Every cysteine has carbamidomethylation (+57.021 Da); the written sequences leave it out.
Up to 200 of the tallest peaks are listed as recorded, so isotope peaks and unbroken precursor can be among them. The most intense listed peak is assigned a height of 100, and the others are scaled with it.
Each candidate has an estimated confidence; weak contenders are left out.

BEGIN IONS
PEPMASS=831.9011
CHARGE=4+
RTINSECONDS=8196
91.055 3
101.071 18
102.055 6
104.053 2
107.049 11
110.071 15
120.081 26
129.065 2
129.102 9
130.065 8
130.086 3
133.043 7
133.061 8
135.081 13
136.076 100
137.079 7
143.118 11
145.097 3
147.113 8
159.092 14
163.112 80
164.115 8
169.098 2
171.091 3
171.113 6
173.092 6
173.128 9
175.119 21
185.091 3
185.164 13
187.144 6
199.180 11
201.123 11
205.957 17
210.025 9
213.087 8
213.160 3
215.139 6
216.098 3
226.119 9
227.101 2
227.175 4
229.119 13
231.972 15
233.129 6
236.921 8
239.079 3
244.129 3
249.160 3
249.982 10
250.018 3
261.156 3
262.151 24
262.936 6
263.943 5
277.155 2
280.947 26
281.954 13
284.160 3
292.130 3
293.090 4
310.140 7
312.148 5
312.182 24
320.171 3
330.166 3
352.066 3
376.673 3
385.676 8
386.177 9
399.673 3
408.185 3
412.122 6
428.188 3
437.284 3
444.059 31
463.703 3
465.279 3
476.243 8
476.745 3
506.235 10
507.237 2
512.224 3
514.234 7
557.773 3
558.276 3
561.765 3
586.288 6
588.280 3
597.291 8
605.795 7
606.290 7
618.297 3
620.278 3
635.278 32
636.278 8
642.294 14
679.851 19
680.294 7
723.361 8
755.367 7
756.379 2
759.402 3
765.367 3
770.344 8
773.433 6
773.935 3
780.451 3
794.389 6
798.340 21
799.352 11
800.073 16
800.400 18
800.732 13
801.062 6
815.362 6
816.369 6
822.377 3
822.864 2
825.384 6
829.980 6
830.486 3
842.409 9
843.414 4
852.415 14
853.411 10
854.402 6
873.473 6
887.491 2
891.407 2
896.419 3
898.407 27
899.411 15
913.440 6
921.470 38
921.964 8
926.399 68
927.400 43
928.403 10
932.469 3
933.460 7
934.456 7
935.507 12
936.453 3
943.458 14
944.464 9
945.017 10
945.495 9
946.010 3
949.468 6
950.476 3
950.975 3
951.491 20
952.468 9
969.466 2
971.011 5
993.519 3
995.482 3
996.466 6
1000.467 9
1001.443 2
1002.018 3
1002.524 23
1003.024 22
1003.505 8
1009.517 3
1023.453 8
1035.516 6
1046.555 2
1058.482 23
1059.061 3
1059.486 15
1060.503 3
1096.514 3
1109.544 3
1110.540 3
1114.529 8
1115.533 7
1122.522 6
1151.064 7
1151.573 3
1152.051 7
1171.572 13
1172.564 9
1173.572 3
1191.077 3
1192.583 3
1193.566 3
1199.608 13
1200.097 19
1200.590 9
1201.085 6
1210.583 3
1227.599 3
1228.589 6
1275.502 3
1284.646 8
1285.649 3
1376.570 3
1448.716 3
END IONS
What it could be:
- YRADEYQPPDGGSLVEVYLLDTSIQSDHR at M+1 (very likely, 90%)
Mods: none; Elemental formula: C145H219N39O51; Calculated monoisotopic mass: 3322.5742 Da; Matched intensity: 38%; Taxon: Homo sapiens; Measured neutral mass: 3323.575 Da (M+1 peak)
Matched peaks: y1 = 175.119; y2 = 312.182; y4 = 514.234; y5 = 642.294; y6 = 755.367; y7 = 842.409; y8 = 943.458; y9 = 1058.482; y10 = 1171.572; y10²⁺ = 586.288; y11 = 1284.646; y21²⁺ = 1151.064; y22²⁺ = 1199.608; y22³⁺ = 800.073; b2 = 320.171; b4 = 506.235; b5 = 635.278; b6 = 798.340; b6²⁺ = 399.673; b7 = 926.399; b7²⁺ = 463.703; b8 = 1023.453; b8²⁺ = 512.224; b21²⁺ = 1191.077; y7-NH3 = 825.384; a6 = 770.344; a7 = 898.407; internal PPD = 310.140; internal LDT = 330.166; imm(Q) = 101.071; imm(E) = 102.055; imm(H) = 110.071; imm(Y) = 136.076; imm(Y) 13C = 137.079; b4 13C = 507.237; b5 13C = 636.278; y22³⁺ 13C = 800.400; y22³⁺ 13C2 = 800.732; y22³⁺ 13C3 = 801.062; y7 13C = 843.414; a7 13C = 899.411; b7 13C = 927.400; b7 13C2 = 928.403; y8 13C = 944.464; y9 13C = 1059.486; y21²⁺ 13C = 1151.573; y11 13C = 1285.649

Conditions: Organism: Homo sapiens. Digest: trypsin. Acquired with HCD fragmentation.